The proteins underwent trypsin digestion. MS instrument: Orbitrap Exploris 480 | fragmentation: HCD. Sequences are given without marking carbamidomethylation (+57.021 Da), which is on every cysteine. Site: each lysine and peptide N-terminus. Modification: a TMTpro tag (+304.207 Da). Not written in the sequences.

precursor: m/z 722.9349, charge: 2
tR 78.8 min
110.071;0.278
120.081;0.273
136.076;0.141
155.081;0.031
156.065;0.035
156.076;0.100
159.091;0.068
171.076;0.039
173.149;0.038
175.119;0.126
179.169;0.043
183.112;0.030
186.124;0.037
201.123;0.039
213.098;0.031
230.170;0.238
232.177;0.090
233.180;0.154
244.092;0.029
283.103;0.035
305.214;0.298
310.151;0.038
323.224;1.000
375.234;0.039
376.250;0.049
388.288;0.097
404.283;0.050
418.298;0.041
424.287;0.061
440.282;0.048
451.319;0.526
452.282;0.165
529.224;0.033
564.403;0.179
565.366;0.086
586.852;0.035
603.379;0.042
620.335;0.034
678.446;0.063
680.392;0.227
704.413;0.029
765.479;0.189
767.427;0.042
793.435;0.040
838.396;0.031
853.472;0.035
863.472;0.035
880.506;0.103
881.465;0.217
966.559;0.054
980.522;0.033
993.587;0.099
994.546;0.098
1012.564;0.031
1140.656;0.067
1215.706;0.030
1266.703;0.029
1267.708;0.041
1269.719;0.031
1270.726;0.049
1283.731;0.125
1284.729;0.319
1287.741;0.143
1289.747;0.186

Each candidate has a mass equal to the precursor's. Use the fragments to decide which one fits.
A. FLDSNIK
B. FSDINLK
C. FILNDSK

It is A, FLDSNIK.

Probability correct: 99%
Identified fragments:
- 120.081: Imm-F
- 305.214: cleaved tag
- 424.287: a1
- 451.319: y1
- 452.282: b1
- 564.403: y2
- 565.366: b2
- 678.446: y3
- 680.392: b3
- 765.479: y4
- 767.427: b4
- 853.472: a5
- 880.506: y5
- 881.465: b5
- 966.559: a6
- 993.587: y6
- 994.546: b6